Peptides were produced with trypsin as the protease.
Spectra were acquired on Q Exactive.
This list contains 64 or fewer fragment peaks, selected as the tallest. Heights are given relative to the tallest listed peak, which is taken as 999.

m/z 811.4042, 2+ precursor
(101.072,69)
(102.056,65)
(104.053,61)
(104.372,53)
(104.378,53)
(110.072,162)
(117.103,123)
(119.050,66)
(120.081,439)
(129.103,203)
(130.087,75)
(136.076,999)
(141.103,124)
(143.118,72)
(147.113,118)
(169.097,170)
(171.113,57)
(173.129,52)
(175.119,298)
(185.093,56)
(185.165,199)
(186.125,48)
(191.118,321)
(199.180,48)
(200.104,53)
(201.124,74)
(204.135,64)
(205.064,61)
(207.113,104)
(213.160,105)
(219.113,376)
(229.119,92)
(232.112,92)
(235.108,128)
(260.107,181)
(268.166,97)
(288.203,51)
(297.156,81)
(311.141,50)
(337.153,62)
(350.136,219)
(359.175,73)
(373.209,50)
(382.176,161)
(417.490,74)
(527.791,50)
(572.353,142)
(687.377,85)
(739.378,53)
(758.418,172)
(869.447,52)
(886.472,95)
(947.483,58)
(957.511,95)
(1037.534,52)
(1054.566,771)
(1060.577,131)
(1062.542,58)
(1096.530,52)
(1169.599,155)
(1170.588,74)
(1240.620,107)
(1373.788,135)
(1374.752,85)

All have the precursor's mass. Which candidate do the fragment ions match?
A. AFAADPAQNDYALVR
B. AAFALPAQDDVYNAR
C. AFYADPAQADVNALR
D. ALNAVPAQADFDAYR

AFYADPAQADVNALR, choice C.

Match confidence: very strong
Fragment annotation:
175.119	y1 +R
288.203	y2 +L
572.353	y5 +VNA
687.377	y6 +D
758.418	y7 +A
886.472	y8 +Q
957.511	y9 +A
1054.566	y10 +P
527.791	y10++
1169.599	y11 +D
1240.620	y12 +A
219.113	b2 +AF
382.176	b3 +Y
869.447	y8-NH3
1037.534	y10-NH3
191.118	a2
141.103	PA-CO internal
169.097	PA internal
200.104	AQ internal
207.113	YA-CO internal
235.108	YA internal
297.156	PAQ internal
311.141	FY internal
350.136	YAD internal
101.072	Imm-Q
120.081	Imm-F
136.076	Imm-Y